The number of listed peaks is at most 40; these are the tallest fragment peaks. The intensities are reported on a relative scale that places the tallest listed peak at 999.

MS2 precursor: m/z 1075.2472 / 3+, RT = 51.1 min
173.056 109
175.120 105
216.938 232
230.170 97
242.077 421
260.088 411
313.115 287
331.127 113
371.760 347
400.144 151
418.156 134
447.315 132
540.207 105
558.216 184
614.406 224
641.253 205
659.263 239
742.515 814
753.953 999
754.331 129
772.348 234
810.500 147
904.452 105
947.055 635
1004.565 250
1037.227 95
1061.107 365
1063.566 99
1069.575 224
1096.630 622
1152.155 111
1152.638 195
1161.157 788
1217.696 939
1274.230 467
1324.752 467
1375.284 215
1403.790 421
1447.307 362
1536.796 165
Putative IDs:
1) DGSASGTTLLEALDC(cam)ILPPTRPTDK(tmt)PLR (confident)
Elemental formula: C136[13C]4H236N37[15N]O46S | Calculated mass: 3222.7121 Da | Precursor mass error: +2.4 ppm | Explained intensity: 88% | Cleavages seen: 17 of 27 | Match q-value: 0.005
Assigned peaks:
173.056 109 b2
175.120 105 y1
216.938 232 ?
230.170 97 whole tag
242.077 421 b3-H2O
260.088 411 b3
313.115 287 b4-H2O
331.127 113 b4
371.760 347 y4²⁺
400.144 151 b5-H2O
418.156 134 b5
447.315 132 ?
540.207 105 ?
558.216 184 b7-H2O
614.406 224 ?
641.253 205 ?
659.263 239 b8-H2O
742.515 814 y4
753.953 999 y11²⁺
754.331 129 ?
772.348 234 b9-H2O
810.500 147 y12²⁺
904.452 105 ?
947.055 635 y14²⁺
1004.565 250 y15²⁺
1037.227 95 ?
1061.107 365 y16²⁺
1063.566 99 ?
1069.575 224 precursor-NH3³⁺
1096.630 622 y17²⁺
1152.155 111 y18-H2O²⁺
1152.638 195 y18-NH3²⁺
1161.157 788 y18²⁺
1217.696 939 y19²⁺
1274.230 467 y20²⁺
1324.752 467 y21²⁺
1375.284 215 y22²⁺
1403.790 421 y23²⁺
1447.307 362 y24²⁺
1536.796 165 ?

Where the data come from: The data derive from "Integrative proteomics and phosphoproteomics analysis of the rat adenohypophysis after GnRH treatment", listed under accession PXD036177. The sample originates from Rattus norvegicus. Recorded for this sample: material: adenohypophysis; multiplexed conditions: negative control and GnRH (gonadorelin) treated. The peptides come from proteins digested with trypsin. MS/MS on Q Exactive HF, fragmentation by HCD.